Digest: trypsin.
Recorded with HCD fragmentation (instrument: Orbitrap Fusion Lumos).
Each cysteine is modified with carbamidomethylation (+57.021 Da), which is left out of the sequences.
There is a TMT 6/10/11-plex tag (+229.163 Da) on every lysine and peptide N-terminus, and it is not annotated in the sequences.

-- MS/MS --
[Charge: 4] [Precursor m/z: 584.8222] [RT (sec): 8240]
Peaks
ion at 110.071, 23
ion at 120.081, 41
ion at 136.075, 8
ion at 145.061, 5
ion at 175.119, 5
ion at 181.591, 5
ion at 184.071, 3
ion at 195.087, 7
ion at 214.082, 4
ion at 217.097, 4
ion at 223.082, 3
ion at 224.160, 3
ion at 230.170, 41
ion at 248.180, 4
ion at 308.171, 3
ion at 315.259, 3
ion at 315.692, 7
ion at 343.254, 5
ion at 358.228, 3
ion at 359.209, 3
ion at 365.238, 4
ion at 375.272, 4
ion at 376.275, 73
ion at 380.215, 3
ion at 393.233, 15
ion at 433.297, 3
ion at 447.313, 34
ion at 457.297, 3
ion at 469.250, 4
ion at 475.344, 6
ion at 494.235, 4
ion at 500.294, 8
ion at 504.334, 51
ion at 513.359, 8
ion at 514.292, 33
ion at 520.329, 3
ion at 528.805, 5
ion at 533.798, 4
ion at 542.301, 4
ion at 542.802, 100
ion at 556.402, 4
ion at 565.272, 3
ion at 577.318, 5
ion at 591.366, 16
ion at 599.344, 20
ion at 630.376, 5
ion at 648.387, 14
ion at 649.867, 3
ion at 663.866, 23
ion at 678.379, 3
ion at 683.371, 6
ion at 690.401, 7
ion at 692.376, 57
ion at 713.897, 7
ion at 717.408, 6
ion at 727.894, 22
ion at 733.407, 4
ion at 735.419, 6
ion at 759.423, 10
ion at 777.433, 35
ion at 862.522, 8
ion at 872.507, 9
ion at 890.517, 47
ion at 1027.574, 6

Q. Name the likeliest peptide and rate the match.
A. YPSLSLHGIEGAFSGSGAK (prob. 0.99)

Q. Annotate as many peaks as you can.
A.
y1 376.275
y2 447.313
y2++ 224.160
y3 504.334
y4 591.366
y5 648.387
y6 735.419
b1 393.233
b3 577.318
b4 690.401
b5 777.433
b6 890.517
b7 1027.574
b7++ 514.292
b8++ 542.802
b9++ 599.344
b10++ 663.866
b11++ 692.376
b12++ 727.894
y5-H2O 630.376
y5-H2O++ 315.692
y6-H2O 717.408
y6-H2O++ 359.209
b5-H2O 759.423
b6-H2O 872.507
b8-H2O++ 533.798
b11-H2O++ 683.371
a1 365.238
a6 862.522
internal SG 145.061
internal HG 195.087
internal LHG 308.171
immonium H 110.071
immonium F 120.081
immonium Y 136.075
cleaved tag 230.170